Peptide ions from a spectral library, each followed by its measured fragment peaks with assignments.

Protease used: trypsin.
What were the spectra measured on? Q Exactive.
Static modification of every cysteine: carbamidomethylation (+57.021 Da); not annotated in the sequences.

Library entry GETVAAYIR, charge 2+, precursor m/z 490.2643
	155.082:0.04
	155.119:0.04
	157.061:0.06
	157.134:0.07
	158.093:0.09 y1-NH3
	159.076:0.30 a2
	159.092:0.05
	171.113:0.08 internal VA
	173.129:0.45 internal TV-CO
	174.088:0.04
	175.120:0.60 y1
	181.097:0.09
	183.113:0.09 internal TV-H2O
	185.165:0.23
	186.088:0.06
	187.072:0.32 b2
	191.118:0.04
	199.181:0.05
	201.087:0.05
	201.124:0.29 internal TV
	207.113:0.21
	213.087:0.06
	213.159:0.05
	215.138:0.07
	217.081:0.04
	219.149:0.17
	223.106:0.04
	226.118:0.04
	229.119:0.07
	243.132:0.04
	244.166:0.19
	258.145:0.06
	265.119:0.04
	270.109:0.25 b3-H2O
	286.140:0.05
	288.120:0.15 b3
	288.205:0.05 y2
	294.182:0.07
	306.143:0.05 internal AAY
	315.170:0.05
	341.182:0.18
	391.158:0.06
	417.249:0.05
	451.267:0.06 y3
	454.214:0.09
	470.272:0.09
	522.303:0.29 y4
	564.315:0.06
	593.341:1.00 y5
	617.273:0.29
	635.353:0.07
	637.307:0.06
	679.352:0.08
	692.409:0.22 y6
	706.382:0.19
	750.384:0.10
	766.383:0.08
	780.335:0.06
	793.457:0.25 y7
	835.425:0.06
	836.428:0.07
	865.422:0.10
	895.432:0.08
Probability correct: 0.99

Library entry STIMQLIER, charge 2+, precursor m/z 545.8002
	157.133:0.06
	159.077:0.51
	159.088:0.05
	161.092:0.11 a2
	171.077:0.11 b2-H2O
	175.119:0.34 y1
	181.540:0.05
	185.165:0.28
	187.058:0.06
	187.072:0.91
	189.088:0.12 b2
	199.181:0.22
	201.123:0.12
	213.160:0.13
	217.137:0.12
	219.113:0.08
	226.118:0.12
	227.176:0.28
	229.101:0.14
	242.150:0.06
	244.130:0.15
	247.145:0.07
	256.167:0.07
	258.146:0.11
	261.157:0.33
	284.161:0.31 b3-H2O
	286.140:0.89
	301.190:0.08
	304.162:0.10 y2
	326.244:0.12
	332.194:0.37
	373.192:0.11 internal IMQ
	417.247:0.12 y3
	479.264:0.51
	530.331:0.30 y4
	578.330:0.37
	608.301:0.48
	652.757:0.09
	658.386:0.51 y5
	671.829:0.08
	691.417:0.41
	789.430:1.00 y6
	804.500:0.54
	902.515:0.36 y7
Probability correct: 0.99

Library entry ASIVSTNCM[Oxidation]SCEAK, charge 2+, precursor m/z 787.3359
	159.077:0.04 b2
	185.166:0.07 internal IV-CO
	187.109:0.04 internal VS
	195.093:0.03
	201.124:0.05 y2-NH3
	213.161:0.04 internal IV
	218.150:0.07 y2
	254.151:1.00 b3-H2O
	272.161:0.48 b3
	300.949:0.04
	329.184:0.04 y3-H2O
	343.235:0.04 a4
	371.231:0.05 b4
	594.259:0.08 y5
	741.291:0.05 y6
	901.318:0.05 y7
	951.365:0.08 y8-CH4SO
	1015.375:0.13 y8
	1046.940:0.05
	1052.420:0.07 y9-CH4SO
	1116.418:0.17 y9
	1117.440:0.06
	1139.446:0.47 y10-CH4SO
	1168.432:0.06
	1203.447:0.64 y10
	1238.527:0.18 y11-CH4SO
	1302.520:0.18 y11
Probability correct: 0.99